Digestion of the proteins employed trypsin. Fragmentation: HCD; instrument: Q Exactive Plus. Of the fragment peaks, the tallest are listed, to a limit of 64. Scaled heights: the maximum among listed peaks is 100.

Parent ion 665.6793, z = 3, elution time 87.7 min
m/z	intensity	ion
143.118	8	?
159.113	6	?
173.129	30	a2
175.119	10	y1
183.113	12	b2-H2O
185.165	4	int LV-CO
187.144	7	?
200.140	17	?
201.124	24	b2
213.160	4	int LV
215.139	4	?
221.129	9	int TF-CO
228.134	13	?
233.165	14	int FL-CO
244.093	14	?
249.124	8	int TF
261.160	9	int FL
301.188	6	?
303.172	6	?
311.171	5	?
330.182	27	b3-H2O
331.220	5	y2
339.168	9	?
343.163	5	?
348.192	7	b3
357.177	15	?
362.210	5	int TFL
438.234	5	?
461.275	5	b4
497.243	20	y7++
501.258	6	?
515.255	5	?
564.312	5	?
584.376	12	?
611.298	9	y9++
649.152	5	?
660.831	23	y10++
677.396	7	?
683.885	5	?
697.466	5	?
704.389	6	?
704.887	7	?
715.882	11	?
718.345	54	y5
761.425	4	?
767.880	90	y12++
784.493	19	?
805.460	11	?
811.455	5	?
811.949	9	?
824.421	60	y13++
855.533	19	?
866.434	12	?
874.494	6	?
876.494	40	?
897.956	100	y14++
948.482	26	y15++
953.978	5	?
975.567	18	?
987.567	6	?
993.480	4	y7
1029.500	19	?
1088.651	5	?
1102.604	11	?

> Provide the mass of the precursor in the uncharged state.
Applying (m/z − 1.00728) × 3 yields 1994.016 Da.

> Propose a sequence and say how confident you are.
VTFLVDVIDFQEEERR (0.99)

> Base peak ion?
That's y14++ at m/z 897.956, in other words the last 14 residues (FLVDVIDFQEEERR), charge 2+.